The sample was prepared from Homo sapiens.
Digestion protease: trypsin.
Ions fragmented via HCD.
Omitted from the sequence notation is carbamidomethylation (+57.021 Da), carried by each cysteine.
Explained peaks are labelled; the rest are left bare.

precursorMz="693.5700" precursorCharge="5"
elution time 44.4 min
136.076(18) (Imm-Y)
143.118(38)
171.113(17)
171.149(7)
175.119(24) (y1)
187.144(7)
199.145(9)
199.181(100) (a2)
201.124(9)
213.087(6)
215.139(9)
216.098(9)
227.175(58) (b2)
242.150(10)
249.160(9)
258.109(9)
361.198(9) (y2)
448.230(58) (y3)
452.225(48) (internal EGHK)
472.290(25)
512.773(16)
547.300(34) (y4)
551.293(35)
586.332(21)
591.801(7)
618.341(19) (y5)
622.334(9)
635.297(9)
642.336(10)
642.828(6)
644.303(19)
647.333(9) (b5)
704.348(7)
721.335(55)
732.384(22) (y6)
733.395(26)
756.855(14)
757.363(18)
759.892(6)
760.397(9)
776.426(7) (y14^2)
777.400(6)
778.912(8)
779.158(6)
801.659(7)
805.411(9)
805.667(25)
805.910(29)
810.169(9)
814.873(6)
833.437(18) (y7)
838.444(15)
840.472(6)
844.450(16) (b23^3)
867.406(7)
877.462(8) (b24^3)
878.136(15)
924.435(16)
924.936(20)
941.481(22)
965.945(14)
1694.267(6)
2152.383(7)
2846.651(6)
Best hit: ILQEYITQEGHKLETGAPRPPATVTNAVSWR selected as M+1
Match probability: 90%
Modified residues: none
Theoretical neutral mass: 3461.8056 Da
Protein: AP-1 complex subunit mu-1 (AP1M1, Q9BXS5)
Observed mass: 3462.814 Da (M+1 peak)
Order not shown by the fragments: Q3-Y5, I6-A17, P18-T23